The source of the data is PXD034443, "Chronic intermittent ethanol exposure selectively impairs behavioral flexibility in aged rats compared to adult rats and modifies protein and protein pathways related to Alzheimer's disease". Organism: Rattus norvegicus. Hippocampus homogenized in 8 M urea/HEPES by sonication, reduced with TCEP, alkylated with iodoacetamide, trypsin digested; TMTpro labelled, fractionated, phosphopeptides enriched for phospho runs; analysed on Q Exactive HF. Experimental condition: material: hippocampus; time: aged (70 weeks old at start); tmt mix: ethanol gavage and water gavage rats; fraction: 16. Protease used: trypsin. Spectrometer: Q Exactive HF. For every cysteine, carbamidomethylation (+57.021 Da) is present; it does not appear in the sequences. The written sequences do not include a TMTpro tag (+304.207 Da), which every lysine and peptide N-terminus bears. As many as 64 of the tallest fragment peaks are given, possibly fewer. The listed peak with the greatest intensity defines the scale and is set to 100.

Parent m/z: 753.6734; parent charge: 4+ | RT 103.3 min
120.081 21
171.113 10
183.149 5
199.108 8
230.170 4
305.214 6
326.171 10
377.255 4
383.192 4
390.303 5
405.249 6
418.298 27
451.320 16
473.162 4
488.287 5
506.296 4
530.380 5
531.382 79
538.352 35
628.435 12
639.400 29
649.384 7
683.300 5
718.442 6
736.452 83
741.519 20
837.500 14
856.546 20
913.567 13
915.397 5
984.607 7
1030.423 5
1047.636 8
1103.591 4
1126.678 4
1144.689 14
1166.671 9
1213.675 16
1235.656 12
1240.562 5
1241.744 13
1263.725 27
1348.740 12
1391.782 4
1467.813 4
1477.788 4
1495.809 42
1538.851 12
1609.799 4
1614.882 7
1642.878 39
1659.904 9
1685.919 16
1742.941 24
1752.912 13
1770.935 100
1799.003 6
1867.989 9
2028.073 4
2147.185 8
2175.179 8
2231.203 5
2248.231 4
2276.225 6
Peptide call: LLPIDGANDLFFQPPPLTPTSK + a sodium ion in place of a proton (+21.982 Da) (site open)
Confidence: probable
Peak assignments: y1 at 451.32; y2 at 538.35; y3 at 639.40; y4 at 736.45; y5 at 837.50; y7 at 1047.64; y8 at 1144.69; y9 at 1241.74; y15 at 2028.07; b1 at 418.30; b2 at 531.38; b3 at 628.44; b4 at 741.52; b5 at 856.55; b6 at 913.57; b7 at 984.61; b9 at 1235.66; b10 at 1348.74; b11 at 1495.81; b12 at 1642.88; b13 at 1770.94; b14 at 1867.99; b17 at 2175.18; b18 at 2276.23; y4-H2O at 718.44; y8-H2O at 1126.68; b11-H2O at 1477.79; b13-H2O at 1752.91; a1 at 390.30; a11 at 1467.81; a12 at 1614.88; a13 at 1742.94; a17 at 2147.19; a18 at 2248.23; TP-CO internal at 171.11; TP internal at 199.11; PID internal at 326.17; PIDG internal at 383.19; PPPL internal at 405.25; PPPLT internal at 506.30; imm. F at 120.08; tag ion at 305.21